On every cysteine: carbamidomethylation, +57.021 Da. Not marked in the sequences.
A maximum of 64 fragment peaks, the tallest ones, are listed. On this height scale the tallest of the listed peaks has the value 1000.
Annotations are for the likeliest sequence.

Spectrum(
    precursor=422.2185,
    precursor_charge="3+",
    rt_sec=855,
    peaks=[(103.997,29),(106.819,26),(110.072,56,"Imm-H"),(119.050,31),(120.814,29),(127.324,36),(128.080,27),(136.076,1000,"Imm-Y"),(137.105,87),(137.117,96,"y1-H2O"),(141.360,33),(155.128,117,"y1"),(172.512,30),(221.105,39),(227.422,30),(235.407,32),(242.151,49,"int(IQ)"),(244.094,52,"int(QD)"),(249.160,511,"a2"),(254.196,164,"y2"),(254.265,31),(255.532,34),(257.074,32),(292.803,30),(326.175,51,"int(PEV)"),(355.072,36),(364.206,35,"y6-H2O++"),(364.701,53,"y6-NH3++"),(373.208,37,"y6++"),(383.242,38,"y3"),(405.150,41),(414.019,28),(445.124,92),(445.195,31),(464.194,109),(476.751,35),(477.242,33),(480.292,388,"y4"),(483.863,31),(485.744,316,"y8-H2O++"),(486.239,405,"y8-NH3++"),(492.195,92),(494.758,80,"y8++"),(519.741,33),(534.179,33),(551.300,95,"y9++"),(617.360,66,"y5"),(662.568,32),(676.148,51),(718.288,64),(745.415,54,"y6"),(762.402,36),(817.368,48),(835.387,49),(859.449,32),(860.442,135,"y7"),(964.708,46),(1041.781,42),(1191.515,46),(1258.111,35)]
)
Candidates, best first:
- YIQDQHPEVK(+8) [0.99]
Chemical formula: C50[13C]6H85N13[15N]2O18; Mass error: -0.2 ppm; Share of listed intensity explained: 70%; Cleavages seen: 9 of 9; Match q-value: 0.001; From protein: ABC transporter arginine-binding protein 1 (artJ, P30860); Protein positions: 140-149; Species: Escherichia coli; Residues the ladder does not order: none

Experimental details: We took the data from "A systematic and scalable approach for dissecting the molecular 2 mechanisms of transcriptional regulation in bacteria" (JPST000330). Sample: Escherichia coli. Proteolytic enzyme: trypsin. The instrument was LTQ Orbitrap Elite, and the fragmentation method was HCD.